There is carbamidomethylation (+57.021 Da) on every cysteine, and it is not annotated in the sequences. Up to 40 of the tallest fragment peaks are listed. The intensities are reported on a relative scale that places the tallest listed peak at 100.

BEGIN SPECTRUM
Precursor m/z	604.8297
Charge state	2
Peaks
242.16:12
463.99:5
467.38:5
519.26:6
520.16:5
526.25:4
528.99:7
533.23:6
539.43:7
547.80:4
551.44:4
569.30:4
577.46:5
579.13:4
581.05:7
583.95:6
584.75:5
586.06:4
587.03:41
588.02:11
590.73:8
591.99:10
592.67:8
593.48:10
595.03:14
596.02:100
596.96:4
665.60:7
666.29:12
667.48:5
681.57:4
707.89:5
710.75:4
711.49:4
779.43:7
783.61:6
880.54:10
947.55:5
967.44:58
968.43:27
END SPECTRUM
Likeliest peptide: LQSTLSDFLGK
Chance of being right: 0.99
Modified residues: none
Elemental formula: C54H89N13O18
Calculated monoisotopic mass: 1207.6449 Da
Precursor mass error: -0.0 ppm
Explained intensity: 51%
Bonds covered: 4 of 10
From protein: Uncharacterized protein (KP509_30G063000, A0A8T2R315)
Protein positions: 388-398
Observed mass: 1207.645 Da
What each peak is:
- p-18(2+), 596.02
- y9, 967.44
- y9 13C, 968.43
- y6, 666.29
- b2, 242.16
- y8, 880.54
- y7, 779.43
- y6 13C, 667.48
- b5-17, 526.25

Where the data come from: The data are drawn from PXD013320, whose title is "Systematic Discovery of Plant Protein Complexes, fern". The material is from Ceratopteris richardii. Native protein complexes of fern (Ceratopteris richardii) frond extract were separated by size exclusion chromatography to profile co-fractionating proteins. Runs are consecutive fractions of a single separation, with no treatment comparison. Sample details: run type: fraction series; material: frond extract; extract: native extract, size exclusion chromatography. The sample was digested using trypsin. The data come from Orbitrap Fusion. Fragment tolerance: 0.5 m/z.